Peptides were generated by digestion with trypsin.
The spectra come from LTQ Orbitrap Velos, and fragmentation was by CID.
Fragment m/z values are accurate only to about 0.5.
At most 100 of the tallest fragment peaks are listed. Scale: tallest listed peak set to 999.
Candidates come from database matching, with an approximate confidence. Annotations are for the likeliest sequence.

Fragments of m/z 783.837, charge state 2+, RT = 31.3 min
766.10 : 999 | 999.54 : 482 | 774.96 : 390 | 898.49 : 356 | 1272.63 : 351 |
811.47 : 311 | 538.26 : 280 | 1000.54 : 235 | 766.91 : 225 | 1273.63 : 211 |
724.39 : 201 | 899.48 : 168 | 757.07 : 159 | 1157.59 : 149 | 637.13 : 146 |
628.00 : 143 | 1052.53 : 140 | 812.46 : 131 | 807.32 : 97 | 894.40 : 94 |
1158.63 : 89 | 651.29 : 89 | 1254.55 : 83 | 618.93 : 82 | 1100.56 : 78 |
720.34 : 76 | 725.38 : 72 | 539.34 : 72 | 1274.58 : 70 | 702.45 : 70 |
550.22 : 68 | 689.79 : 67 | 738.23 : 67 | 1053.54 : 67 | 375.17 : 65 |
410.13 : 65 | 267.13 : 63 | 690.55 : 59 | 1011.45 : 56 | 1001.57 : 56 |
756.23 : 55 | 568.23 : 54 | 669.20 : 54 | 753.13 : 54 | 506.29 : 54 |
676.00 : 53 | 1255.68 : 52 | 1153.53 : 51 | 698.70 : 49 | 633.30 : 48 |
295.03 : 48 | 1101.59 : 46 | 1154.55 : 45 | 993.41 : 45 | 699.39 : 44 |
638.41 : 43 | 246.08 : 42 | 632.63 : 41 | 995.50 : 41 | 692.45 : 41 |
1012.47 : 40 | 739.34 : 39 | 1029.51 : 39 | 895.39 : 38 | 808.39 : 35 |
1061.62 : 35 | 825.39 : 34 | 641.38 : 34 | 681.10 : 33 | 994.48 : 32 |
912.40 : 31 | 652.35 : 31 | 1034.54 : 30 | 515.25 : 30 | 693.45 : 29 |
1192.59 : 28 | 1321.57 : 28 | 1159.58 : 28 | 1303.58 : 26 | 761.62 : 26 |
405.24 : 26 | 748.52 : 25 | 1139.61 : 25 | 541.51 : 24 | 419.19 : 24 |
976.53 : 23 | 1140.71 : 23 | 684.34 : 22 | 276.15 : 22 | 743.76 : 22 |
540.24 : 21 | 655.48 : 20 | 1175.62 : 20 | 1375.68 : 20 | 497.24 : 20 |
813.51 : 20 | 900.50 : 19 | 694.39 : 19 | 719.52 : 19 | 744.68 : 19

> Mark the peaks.
y3 = 375.17 | y4 = 538.26 | y6 = 724.39 | y7 = 811.47 | y8 = 898.49 | y9 = 999.54 | y10 = 1100.56 | y11 = 1157.59 | y12 = 1272.63 | y12(2+) = 637.13 | b3 = 410.13 | b5 = 568.23 | b6 = 669.20 | b10 = 1029.51 | b11 = 1192.59 | b12 = 1321.57 | y11-H2O = 1139.61 | y12-H2O = 1254.55 | y12-H2O(2+) = 628.00 | b5-H2O = 550.22 | b6-H2O = 651.29 | b7-H2O = 738.23 | b8-H2O = 825.39 | b9-H2O = 912.40 | b10-H2O = 1011.45 | b12-H2O = 1303.58 | a2 = 267.13 | a6 = 641.38 | prec-H2O(2+) = 774.96 | y4 iso1 = 539.34 | b6-H2O iso1 = 652.35 | y6 iso1 = 725.38 | b7-H2O iso1 = 739.34 | y7 iso1 = 812.46 | y8 iso1 = 899.48 | y9 iso1 = 1000.54 | b10-H2O iso1 = 1012.47 | y10 iso1 = 1101.59 | y11 iso1 = 1158.63 | y12 iso1 = 1273.63

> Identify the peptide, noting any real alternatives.
YMDGTTSSSVYEAR (confidence 99%)

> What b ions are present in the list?
b3, b5, b6, b10, b11 and b12.

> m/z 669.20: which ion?
The peak at m/z 669.20 comes from b6, that is, the first 6 residues (YMDGTT), charge 1+.